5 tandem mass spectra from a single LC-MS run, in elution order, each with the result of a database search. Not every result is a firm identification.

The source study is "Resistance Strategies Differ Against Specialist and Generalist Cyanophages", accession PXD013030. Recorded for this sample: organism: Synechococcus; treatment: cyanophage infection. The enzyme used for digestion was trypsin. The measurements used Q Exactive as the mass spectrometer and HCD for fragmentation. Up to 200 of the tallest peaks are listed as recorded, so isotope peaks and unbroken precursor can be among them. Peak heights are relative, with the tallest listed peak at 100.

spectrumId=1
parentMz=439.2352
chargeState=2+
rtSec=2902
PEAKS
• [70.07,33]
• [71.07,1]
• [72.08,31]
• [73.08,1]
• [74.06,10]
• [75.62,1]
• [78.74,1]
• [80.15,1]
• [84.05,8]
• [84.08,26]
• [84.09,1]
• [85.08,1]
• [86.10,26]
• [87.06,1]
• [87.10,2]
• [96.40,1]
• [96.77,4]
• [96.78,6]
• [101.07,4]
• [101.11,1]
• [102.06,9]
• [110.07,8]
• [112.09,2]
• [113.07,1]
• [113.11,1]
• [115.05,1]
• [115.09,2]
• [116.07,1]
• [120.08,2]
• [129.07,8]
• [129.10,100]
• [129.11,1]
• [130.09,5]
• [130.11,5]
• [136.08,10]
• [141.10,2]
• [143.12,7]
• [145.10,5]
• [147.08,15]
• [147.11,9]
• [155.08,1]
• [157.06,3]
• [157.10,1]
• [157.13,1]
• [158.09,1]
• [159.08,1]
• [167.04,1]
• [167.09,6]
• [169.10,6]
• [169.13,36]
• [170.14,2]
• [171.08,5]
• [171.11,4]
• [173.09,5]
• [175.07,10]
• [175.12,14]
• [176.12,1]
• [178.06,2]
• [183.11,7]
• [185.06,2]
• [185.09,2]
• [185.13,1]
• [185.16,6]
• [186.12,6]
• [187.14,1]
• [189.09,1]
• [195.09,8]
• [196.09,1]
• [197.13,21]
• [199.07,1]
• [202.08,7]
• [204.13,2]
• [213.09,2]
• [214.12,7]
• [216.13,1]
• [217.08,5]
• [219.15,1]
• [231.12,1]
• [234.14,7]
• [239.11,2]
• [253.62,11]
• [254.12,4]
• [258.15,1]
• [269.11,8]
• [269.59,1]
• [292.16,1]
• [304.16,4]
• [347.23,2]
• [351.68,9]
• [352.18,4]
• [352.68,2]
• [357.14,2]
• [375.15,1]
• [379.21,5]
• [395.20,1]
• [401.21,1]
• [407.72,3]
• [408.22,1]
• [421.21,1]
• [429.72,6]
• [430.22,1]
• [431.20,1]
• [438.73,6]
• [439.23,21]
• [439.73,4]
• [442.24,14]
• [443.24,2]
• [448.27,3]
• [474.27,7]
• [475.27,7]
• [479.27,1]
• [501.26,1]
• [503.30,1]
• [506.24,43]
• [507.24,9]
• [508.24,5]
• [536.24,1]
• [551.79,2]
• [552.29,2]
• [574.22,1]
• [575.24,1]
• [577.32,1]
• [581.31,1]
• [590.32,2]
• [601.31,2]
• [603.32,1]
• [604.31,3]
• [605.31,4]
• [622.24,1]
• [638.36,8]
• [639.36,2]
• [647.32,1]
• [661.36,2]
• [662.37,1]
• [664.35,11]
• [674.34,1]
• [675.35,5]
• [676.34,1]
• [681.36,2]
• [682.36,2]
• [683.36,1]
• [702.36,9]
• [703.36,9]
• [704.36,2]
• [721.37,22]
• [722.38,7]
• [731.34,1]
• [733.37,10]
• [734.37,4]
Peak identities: y1 +K at 147.11; y2 +S at 234.14; y3 +L at 347.23; y4 +T at 448.27; y5 +E at 577.32; y6 +S at 664.35; y7 +G at 721.37; b1 +(cam)-V at 157.10; b2 +G at 214.12; y1-NH3 at 130.09; y2-H2O at 216.13; y6-NH3 at 647.32; a1 at 129.10; a2 at 186.12; p^2+ at 439.23; int. GSET at 375.15; immonium V at 72.08; immonium T at 74.06; immonium E-H2O at 84.05; immonium K-NH3 at 84.08; immonium L/I at 86.10; immonium K at 101.11; immonium E at 102.06; immonium V isotope at 73.08; immonium K-NH3 isotope at 85.08; immonium L/I isotope at 87.10; a1 isotope at 130.11; y7 isotope at 722.38
First choice: (cam)-VGSETLSK
How sure: fair
Neutral mass: 876.456 Da

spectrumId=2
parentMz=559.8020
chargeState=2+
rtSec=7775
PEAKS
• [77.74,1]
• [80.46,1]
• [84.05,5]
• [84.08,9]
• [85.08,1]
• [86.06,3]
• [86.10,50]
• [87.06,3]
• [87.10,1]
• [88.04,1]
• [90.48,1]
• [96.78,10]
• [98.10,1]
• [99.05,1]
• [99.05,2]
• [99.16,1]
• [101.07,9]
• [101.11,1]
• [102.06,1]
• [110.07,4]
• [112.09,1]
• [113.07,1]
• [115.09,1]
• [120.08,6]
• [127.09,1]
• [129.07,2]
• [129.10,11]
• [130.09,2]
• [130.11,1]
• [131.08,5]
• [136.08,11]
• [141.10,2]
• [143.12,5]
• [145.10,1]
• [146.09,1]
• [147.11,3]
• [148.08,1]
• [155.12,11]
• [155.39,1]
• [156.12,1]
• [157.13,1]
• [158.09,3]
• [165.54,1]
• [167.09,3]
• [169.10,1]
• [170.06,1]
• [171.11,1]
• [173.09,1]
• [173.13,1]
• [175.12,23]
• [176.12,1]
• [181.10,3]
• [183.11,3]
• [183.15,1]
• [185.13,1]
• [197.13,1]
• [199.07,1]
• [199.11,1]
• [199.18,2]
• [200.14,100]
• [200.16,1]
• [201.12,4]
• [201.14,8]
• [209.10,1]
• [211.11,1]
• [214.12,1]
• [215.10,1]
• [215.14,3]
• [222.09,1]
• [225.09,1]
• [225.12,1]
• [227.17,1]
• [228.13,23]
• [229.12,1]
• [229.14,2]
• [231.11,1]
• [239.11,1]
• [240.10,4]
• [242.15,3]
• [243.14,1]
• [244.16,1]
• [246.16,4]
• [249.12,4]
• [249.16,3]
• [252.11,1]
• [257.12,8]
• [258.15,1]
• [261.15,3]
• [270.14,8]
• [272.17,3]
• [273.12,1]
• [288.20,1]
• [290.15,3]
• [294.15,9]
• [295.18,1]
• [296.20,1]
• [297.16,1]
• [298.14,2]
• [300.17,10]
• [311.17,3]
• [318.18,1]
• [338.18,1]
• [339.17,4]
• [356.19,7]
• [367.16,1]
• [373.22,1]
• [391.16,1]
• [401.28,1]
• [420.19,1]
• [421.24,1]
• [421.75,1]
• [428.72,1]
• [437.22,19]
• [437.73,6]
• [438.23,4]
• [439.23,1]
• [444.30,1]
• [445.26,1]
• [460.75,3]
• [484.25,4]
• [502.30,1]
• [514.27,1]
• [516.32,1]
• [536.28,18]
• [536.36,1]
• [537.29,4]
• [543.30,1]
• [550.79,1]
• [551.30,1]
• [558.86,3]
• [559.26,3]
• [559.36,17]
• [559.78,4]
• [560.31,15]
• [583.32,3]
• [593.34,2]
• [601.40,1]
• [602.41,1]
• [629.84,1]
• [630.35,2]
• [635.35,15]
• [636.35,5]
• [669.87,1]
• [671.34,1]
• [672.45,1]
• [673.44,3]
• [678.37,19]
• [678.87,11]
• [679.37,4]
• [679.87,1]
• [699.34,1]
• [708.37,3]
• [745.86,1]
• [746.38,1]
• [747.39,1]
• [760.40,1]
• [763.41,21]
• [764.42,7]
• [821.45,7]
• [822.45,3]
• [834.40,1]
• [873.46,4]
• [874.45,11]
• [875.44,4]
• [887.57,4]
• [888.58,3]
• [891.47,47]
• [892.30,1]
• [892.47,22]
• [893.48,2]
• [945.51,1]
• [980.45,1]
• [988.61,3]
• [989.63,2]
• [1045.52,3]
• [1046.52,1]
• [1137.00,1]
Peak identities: y1 +R at 175.12; y2 +D at 290.15; y3 +F at 437.22; y4 +V at 536.28; y5 +V at 635.35; y5^2+ at 318.18; y6 +Q at 763.41; y7 +Q at 891.47; b2 +(cam)-GI at 228.13; b3 +Q at 356.19; b4 +Q at 484.25; b5 +V at 583.32; y1-NH3 at 158.09; y2-NH3 at 273.12; y3-NH3 at 420.19; y6-NH3 at 746.38; y7-H2O at 873.46; y7-NH3 at 874.45; b3-H2O at 338.18; b3-NH3 at 339.17; a1 at 87.06; a2 at 200.14; p-H2O^2+ at 550.79; int. IQ at 242.15; int. QQ at 257.12; immonium Q-NH3 at 84.05; immonium L/I at 86.10; immonium D at 88.04; immonium Q at 101.07; immonium R-NH3 at 112.09; immonium F at 120.08; immonium L/I isotope at 87.10; y1 isotope at 176.12; a2 isotope at 201.14; b2 isotope at 229.14; y4 isotope at 537.29; p-H2O^2+ isotope at 551.30; y5 isotope at 636.35; y6 isotope at 764.42; y7 isotope at 892.47; y7 2nd isotope at 893.48
First choice: (cam)-GIQQVVFDR
How sure: fair
Neutral mass: 1117.589 Da

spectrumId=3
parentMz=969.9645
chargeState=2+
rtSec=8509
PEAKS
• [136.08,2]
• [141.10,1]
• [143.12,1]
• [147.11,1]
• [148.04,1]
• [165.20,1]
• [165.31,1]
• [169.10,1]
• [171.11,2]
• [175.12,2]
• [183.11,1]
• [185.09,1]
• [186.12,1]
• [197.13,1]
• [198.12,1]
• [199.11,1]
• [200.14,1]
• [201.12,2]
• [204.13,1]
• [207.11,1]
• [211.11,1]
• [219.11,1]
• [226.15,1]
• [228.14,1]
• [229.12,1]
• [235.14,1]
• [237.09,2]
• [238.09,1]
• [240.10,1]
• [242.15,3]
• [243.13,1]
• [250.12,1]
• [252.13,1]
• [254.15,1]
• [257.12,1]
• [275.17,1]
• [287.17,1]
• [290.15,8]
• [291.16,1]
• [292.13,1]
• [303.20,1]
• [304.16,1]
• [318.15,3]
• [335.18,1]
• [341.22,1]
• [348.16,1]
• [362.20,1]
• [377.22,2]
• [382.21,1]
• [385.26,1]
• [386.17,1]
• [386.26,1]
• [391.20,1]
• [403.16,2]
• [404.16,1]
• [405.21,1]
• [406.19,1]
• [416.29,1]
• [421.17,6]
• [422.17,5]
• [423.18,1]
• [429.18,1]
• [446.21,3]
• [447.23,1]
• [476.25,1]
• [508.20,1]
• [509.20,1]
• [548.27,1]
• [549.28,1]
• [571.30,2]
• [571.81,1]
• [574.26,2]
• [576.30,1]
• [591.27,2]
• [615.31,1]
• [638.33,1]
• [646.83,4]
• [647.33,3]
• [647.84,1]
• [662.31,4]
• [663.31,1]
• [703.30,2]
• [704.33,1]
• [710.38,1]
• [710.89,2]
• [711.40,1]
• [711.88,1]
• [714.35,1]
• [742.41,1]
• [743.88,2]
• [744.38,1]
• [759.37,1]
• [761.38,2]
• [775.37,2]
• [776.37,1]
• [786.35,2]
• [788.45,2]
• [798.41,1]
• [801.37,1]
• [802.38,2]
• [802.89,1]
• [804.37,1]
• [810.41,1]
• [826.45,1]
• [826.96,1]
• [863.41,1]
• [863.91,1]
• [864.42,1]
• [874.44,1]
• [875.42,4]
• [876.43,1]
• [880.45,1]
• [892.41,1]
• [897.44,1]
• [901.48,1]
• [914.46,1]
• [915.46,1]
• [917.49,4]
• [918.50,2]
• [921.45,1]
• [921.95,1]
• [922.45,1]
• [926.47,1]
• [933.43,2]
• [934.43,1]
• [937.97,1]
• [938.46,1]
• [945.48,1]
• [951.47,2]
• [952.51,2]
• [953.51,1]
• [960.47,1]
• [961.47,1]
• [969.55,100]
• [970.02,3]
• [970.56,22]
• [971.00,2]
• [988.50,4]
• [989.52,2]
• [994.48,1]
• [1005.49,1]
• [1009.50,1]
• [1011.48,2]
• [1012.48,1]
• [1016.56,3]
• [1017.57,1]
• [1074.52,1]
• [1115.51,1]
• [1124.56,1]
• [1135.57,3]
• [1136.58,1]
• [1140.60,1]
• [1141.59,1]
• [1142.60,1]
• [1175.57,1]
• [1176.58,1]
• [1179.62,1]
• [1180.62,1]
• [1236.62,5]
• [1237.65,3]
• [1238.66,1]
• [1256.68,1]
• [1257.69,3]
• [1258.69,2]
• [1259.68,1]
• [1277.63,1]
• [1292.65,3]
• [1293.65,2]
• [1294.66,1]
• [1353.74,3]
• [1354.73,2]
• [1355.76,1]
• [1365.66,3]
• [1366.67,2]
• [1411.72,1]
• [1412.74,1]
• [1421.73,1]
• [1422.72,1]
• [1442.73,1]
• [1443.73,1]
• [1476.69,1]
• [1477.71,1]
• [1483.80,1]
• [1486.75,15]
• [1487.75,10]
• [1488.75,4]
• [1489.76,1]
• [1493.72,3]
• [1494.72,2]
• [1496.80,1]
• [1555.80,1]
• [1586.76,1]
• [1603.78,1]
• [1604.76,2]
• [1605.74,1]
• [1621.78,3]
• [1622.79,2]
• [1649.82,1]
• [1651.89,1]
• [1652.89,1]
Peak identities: y1 +K at 147.11; y3 +GA at 275.17; y4 +S at 362.20; y5 +N at 476.25; y6 +D at 591.27; y7 +A at 662.31; y8 +V at 761.38; y9 +N at 875.42; y10 +L at 988.50; y11 +F at 1135.57; y12 +T at 1236.62; y13 +E at 1365.66; y14 +Q at 1493.72; y15 +Q at 1621.78; b2 +(cam)-M(ox)I at 318.15; b3 +Q at 446.21; b4 +Q at 574.26; b5 +E at 703.30; y2-H2O at 200.14; y2-NH3 at 201.12; y14-NH3 at 1476.69; y15-H2O at 1603.78; y15-NH3 at 1604.76; y15-H2O^2+ at 802.38; b2-CH4SO at 254.15; b3-CH4SO at 382.21; b3-NH3 at 429.18; b6-H2O at 786.35; a2 at 290.15; p-CH4SO^2+ at 937.97; int. QQE at 386.17; a2 isotope at 291.16; y7 isotope at 663.31; y15-H2O^2+ isotope at 802.89; y9 isotope at 876.43; y11 isotope at 1136.58; y13 isotope at 1366.67; y14-NH3 isotope at 1477.71; y14 isotope at 1494.72; y15 isotope at 1622.79
First choice: (cam)-M(ox)IQQETFLNVADNSGAK
How sure: fair
Neutral mass: 1937.914 Da

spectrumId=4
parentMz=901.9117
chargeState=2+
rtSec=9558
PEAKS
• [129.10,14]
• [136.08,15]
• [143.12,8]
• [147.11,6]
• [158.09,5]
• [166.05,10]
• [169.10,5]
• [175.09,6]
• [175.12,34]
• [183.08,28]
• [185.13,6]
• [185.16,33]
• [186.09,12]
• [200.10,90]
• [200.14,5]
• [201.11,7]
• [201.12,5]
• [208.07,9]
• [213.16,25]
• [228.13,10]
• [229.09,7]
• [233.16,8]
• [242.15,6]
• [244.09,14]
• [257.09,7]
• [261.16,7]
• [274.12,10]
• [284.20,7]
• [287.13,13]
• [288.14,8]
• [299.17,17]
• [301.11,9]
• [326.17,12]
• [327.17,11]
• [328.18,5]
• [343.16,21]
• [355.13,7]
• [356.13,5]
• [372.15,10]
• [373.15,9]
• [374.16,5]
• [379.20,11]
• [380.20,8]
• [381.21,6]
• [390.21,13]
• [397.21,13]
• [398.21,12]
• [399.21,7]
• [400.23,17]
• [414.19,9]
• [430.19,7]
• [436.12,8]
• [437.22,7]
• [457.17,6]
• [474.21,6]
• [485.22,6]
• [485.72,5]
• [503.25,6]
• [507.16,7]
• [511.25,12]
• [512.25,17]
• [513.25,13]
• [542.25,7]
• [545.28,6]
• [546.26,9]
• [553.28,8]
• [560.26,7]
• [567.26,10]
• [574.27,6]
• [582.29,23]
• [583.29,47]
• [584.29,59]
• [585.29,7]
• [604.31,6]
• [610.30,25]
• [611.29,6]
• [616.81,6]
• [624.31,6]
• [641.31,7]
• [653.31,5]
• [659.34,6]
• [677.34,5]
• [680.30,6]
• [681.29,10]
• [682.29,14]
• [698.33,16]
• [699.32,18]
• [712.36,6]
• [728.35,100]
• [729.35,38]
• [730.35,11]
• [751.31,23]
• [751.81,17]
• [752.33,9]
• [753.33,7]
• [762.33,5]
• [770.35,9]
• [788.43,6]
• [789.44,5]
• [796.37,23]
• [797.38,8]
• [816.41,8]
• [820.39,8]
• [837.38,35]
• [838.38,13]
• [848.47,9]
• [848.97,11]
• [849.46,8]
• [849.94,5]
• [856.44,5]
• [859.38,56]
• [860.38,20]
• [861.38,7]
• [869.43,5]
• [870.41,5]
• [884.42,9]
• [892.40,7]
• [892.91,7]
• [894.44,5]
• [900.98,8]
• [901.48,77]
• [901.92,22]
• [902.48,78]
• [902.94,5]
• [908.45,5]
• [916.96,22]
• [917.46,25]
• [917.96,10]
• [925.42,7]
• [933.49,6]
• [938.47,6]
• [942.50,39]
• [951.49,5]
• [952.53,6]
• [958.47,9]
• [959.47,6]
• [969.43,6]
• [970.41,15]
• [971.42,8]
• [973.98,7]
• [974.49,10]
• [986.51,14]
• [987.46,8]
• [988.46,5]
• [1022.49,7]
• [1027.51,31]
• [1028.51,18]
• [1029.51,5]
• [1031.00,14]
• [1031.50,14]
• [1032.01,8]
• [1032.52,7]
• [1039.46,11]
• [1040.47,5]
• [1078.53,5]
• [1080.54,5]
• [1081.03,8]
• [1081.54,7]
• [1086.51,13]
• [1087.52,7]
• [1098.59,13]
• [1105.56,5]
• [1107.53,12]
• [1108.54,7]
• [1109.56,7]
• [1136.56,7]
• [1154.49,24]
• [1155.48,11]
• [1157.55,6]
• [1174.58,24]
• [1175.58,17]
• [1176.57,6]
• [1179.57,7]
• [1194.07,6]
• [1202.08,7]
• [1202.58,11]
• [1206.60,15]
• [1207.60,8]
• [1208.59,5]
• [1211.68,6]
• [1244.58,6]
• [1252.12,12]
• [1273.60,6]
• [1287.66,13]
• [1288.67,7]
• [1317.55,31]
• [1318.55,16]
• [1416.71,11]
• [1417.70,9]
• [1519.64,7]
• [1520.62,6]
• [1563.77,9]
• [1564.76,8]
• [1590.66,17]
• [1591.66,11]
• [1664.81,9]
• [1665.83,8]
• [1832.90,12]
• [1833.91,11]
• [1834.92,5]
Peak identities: no assignments
First choice: no confident match
Neutral mass: 1801.809 Da

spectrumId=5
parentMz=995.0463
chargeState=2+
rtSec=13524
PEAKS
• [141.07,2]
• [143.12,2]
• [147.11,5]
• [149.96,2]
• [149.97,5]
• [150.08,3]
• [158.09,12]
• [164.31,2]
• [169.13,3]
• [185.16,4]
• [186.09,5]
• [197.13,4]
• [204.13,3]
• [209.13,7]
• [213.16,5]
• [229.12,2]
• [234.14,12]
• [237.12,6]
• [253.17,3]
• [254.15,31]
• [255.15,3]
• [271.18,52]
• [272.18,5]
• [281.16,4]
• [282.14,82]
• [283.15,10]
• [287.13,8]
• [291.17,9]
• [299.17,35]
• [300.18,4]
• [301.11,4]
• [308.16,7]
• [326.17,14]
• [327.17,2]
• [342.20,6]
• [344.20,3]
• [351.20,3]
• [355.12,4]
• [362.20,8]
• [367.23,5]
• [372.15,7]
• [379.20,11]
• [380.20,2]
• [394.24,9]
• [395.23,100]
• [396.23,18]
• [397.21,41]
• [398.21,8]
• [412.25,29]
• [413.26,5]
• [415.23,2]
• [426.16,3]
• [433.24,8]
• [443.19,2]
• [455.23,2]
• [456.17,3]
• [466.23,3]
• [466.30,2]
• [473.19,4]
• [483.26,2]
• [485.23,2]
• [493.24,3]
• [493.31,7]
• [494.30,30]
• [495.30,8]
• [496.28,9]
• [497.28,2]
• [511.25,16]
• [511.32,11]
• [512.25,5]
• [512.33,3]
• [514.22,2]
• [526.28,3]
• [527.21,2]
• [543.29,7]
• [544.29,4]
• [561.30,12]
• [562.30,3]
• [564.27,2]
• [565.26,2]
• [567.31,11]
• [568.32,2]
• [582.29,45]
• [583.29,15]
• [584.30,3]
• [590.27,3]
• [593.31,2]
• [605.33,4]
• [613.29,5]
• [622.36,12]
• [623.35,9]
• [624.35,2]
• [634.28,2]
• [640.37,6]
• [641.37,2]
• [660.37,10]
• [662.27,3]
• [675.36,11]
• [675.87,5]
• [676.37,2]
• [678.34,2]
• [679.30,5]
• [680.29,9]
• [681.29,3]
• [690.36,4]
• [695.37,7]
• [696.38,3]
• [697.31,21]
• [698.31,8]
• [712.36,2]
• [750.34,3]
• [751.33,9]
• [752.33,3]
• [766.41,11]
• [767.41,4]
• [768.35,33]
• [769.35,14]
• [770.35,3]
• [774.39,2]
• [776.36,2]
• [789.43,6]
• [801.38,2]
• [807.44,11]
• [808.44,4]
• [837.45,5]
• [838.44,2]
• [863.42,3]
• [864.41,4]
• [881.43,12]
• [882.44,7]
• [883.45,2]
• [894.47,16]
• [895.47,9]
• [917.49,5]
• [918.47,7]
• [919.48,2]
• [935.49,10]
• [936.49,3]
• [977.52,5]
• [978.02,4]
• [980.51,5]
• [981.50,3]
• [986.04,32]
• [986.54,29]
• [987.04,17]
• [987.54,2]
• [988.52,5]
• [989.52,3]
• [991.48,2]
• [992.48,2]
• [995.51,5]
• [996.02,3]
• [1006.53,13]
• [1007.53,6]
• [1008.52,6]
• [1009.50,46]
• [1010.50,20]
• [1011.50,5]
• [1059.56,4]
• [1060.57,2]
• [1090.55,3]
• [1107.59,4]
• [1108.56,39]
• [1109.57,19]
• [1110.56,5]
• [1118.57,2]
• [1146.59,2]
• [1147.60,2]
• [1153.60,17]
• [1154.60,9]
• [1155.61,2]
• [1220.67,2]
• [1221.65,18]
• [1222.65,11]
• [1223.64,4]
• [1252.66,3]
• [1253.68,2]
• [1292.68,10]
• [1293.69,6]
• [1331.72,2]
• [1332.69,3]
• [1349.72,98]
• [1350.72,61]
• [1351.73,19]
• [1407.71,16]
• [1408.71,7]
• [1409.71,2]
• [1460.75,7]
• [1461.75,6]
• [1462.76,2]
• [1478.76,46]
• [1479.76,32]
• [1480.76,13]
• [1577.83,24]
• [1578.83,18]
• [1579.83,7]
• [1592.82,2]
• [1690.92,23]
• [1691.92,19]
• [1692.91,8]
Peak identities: y1 +K at 147.11; y2 +G at 204.13; y3 +S at 291.17; y4 +A at 362.20; y5 +A at 433.24; y6 +Q at 561.30; y7 +V at 660.37; y8 +F at 807.44; y9 +Q at 935.49; y10 +A at 1006.53; y11 +F at 1153.60; y12 +V at 1252.66; y13 +P at 1349.72; y13^2+ at 675.36; y14 +E at 1478.76; y15 +V at 1577.83; y15^2+ at 789.43; y16 +L at 1690.92; b1 +(cam)-Q at 186.09; b2 +I at 299.17; b3 +L at 412.25; b4 +V at 511.32; b5 +E at 640.37; y4-H2O at 344.20; y5-H2O at 415.23; y6-H2O at 543.29; y9-H2O at 917.49; y9-NH3 at 918.47; y10-H2O at 988.52; y13-H2O at 1331.72; y13-NH3 at 1332.69; y14-H2O at 1460.75; y16-NH3^2+ at 837.45; b2-H2O at 281.16; b2-NH3 at 282.14; b3-H2O at 394.24; b3-NH3 at 395.23; b4-H2O at 493.31; b4-NH3 at 494.30; b5-H2O at 622.36; a1 at 158.09; a2 at 271.18; p-H2O^2+ at 986.04; int. PV-CO at 169.13; int. LV-CO at 185.16; int. PV at 197.13; int. LV at 213.16; int. VE at 229.12; int. AASG at 287.13; int. VEP-H2O at 308.16; int. VEP at 326.17; int. LVE at 342.20; int. PVFAQF at 690.36; a2 isotope at 272.18; b2-NH3 isotope at 283.15; b2 isotope at 300.18; int. VEP isotope at 327.17; b3-NH3 isotope at 396.23; b3 isotope at 413.26; b4-NH3 isotope at 495.30; b4 isotope at 512.33; y6 isotope at 562.30; b5 isotope at 641.37; y13^2+ isotope at 675.87; y13^2+ 2nd isotope at 676.37; y8 isotope at 808.44; y9-NH3 isotope at 919.48; y9 isotope at 936.49; p-H2O^2+ isotope at 986.54; p-H2O^2+ 2nd isotope at 987.04; p-H2O^2+ 3rd isotope at 987.54; y10-H2O isotope at 989.52; y10 isotope at 1007.53; y11 isotope at 1154.60; y11 2nd isotope at 1155.61; y13 isotope at 1350.72; y13 2nd isotope at 1351.73; y14-H2O isotope at 1461.75; y14-H2O 2nd isotope at 1462.76; y14 isotope at 1479.76; y14 2nd isotope at 1480.76; y15 isotope at 1578.83; y15 2nd isotope at 1579.83; y16 isotope at 1691.92; y16 2nd isotope at 1692.91
First choice: (cam)-QILVEPVFAQFVQAASGK
How sure: tentative
Neutral mass: 1988.078 Da